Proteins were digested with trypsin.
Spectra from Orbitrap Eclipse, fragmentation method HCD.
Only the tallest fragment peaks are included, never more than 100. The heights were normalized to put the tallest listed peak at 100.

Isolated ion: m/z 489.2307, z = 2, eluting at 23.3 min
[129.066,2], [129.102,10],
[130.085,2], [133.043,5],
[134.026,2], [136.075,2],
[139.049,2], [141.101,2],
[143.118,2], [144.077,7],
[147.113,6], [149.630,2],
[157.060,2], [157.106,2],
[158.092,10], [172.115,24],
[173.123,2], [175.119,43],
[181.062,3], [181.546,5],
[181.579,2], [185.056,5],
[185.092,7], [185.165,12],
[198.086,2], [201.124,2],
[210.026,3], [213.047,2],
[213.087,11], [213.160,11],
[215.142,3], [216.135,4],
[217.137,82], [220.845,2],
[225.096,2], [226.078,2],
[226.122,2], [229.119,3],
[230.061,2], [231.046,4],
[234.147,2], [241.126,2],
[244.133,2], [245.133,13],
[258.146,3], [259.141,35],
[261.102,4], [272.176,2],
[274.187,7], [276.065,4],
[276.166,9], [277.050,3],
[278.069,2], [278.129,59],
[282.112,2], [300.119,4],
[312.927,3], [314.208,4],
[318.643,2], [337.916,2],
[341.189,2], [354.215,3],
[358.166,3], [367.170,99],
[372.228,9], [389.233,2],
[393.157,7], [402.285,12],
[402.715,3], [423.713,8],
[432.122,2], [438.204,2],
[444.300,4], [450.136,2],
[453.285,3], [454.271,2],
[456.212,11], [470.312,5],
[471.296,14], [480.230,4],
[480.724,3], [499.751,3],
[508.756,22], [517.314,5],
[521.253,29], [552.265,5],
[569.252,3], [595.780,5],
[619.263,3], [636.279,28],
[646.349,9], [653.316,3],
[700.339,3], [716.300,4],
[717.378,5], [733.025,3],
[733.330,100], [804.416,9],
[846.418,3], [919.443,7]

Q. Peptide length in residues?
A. Its length is 8 residues.

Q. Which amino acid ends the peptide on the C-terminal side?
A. Arginine, i.e. R.

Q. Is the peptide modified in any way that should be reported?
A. None.

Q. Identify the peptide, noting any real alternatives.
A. MLPDKDCR
Est. probability: 99%

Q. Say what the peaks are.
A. 175.119 (y1+), 278.129 (y2+), 393.157 (y3+), 521.253 (y4+), 636.279 (y5+), 318.643 (y5++), 733.330 (y6+), 367.170 (y6++), 846.418 (y7+), 423.713 (y7++), 245.133 (b2+), 700.339 (b6+), 158.092 (y1-NH3+), 261.102 (y2-NH3+), 716.300 (y6-NH3+), 358.166 (y6-H2O++), 217.137 (a2+), 480.230 (p-H2O++), 480.724 (p-NH3++), 185.092 (internal-PD-CO), 213.087 (internal-PD), 456.212 (internal-PDKD)

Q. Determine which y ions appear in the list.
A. y1, y2, y3, y4, y5, y6 and y7.